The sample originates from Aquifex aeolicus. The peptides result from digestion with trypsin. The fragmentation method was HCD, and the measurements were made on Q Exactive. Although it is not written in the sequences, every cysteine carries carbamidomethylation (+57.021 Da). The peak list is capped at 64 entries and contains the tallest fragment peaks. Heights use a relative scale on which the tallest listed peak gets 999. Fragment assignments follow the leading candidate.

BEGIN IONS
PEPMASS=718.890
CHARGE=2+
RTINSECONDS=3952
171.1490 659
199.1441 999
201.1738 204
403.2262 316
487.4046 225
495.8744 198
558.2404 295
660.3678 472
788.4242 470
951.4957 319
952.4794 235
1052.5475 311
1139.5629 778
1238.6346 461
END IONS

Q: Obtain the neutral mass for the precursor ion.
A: The value is 1435.765 Da, the product of (m/z − 1.00728) and 2.

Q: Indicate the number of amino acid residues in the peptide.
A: A total of 15 residues.

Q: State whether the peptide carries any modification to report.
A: No.

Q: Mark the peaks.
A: y5 = 403.2262; y8 +AVS = 660.3678; y9 +Q = 788.4242; y10 +Y = 951.4957; y11 +T = 1052.5475; y12 +S = 1139.5629; y13 +V = 1238.6346; b2 +VV = 199.1441; a2 = 171.1490

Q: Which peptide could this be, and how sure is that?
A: {"VVVSTYQAVSGAGAK": "99%"}

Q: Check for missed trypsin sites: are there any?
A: No missed cleavages.